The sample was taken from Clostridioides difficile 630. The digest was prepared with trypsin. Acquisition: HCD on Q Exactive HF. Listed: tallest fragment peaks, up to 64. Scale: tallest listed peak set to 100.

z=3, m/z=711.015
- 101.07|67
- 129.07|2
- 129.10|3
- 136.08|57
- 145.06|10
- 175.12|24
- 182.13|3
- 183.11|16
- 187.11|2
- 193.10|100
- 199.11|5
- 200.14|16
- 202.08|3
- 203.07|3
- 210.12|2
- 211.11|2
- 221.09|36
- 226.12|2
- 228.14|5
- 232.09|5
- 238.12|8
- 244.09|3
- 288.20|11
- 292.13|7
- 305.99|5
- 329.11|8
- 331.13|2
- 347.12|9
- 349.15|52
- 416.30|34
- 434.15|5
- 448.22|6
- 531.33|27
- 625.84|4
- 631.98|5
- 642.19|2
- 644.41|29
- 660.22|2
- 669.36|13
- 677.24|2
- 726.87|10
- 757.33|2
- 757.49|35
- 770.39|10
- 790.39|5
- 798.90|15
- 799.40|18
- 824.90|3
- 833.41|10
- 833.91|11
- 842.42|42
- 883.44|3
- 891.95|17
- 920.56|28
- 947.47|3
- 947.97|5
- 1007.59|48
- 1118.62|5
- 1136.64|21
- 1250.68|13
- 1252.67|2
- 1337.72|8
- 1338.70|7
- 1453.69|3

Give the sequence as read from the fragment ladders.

The precursor has m/z 711.015 and charge 3+, which gives a neutral mass of 2130.023 Da.

y ladder (C-terminus first), start = water + proton (19.018):
y1 175.12: +156.10 = R
y2 288.20: +113.08 = L/I
y3 416.30: +128.10 = K
y4 531.33: +115.03 = D
y5 644.41: +113.08 = L/I
y6 757.49: +113.08 = L/I
y7 920.56: +163.07 = Y
y8 1007.59: +87.03 = S
y9 1136.64: +129.05 = E
y10 1250.68: +114.04 = N
y11 1337.72: +87.04 = S
The last y ion falls 793.31 short of MH+, which corresponds to a stretch that the mass alone does not identify

b series, reading in from the N-terminus, initial value a proton (1.007):
b2 221.09: +220.08 = tentatively G + Y, order unknown
b3 349.15: +128.06 = Q
b4 448.22: +99.07 = V

Given the precursor mass, the b ion at 448.22 and the y ion at 1337.72 break bonds that are 346.10 apart: tentatively C(+57.02) + W, order unknown

Reading, N- to C-terminus: [gap 220.08]QV[gap 346.10]SNESYLLDKLR (unresolved stretches are given as masses). Read L as L or I.

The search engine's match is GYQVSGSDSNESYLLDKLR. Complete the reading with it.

Gap 220.08 -> GY (220.085)
Gap 346.10 -> SGSD (346.112)
Calculated mass 2130.023 Da; observed 2130.023 Da.

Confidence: high, 99%
Fragment ions: {"101.07": "Q immonium", "136.08": "Y immonium", "145.06": "internal-SG", "175.12": "y1", "187.11": "internal-VS", "193.10": "a2", "200.14": "y3-NH3^2", "202.08": "internal-SN", "203.07": "internal-SD", "221.09": "b2", "228.14": "internal-QV", "232.09": "internal-SGS", "244.09": "internal-NE", "288.20": "y2", "292.13": "internal-YQ", "347.12": "internal-SGSD", "349.15": "b3", "416.30": "y3", "448.22": "b4", "531.33": "y4", "625.84": "y10^2", "644.41": "y5", "669.36": "y11^2", "726.87": "y12^2", "757.49": "y6", "770.39": "y13^2", "790.39": "y14-NH3^2", "798.90": "y14^2", "799.40": "y14^2+i", "833.41": "y15-H2O^2", "833.91": "y15-NH3^2", "842.42": "y15^2", "883.44": "y16-NH3^2", "891.95": "y16^2", "920.56": "y7", "947.47": "y17-NH3^2", "947.97": "y17-NH3^2+i", "1007.59": "y8", "1118.62": "y9-H2O", "1136.64": "y9", "1250.68": "y10", "1337.72": "y11"}